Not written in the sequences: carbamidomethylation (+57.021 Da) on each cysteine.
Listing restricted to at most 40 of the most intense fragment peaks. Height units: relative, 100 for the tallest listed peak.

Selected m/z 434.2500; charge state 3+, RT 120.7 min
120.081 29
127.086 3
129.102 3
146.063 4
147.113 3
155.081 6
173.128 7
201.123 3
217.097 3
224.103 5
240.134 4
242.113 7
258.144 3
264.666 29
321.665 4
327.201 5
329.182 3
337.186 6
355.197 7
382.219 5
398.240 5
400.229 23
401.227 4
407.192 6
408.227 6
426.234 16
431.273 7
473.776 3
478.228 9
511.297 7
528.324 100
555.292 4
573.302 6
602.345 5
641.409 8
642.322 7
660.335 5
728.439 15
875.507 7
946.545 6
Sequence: PGSIAFSLPQRK
P(correct): 0.99
Protein's organism: Homo sapiens
Precursor neutral mass: 1299.728 Da
Cleavage: one end was not made by the enzyme
Residues whose order the peaks leave open: Q10-R11
Fragment annotation: 120.081 immonium F; 127.086 a2; 129.102 y1-18; 147.113 y1; 155.081 b2; 173.128 internal SI-28; 201.123 internal SI; 224.103 b3-18; 240.134 internal GSI-18; 242.113 b3; 258.144 internal GSI; 264.666 y4(2+); 327.201 a4; 329.182 internal GSIA; 337.186 b4-18; 355.197 b4; 382.219 internal PQR; 398.240 a5; 408.227 b5-18; 426.234 b5; 431.273 y3; 473.776 y8(2+); 511.297 y4-17; 528.324 y4; 555.292 b6-18; 573.302 b6; 602.345 y11(2+); 641.409 y5; 642.322 b7-18; 660.335 b7; 728.439 y6; 875.507 y7; 946.545 y8

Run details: The sample derives from Homo sapiens. Sarkosyl-insoluble pellets dissolved in hexafluoroisopropanol, dried, reduced/alkylated in urea, digested with Lys-C then trypsin, desalted on C18/Poros R3 stage tips; label-free LC-MS/MS on Q Exactive Plus Orbitrap. The proteins were cleaved with trypsin. Fragmentation technique: HCD.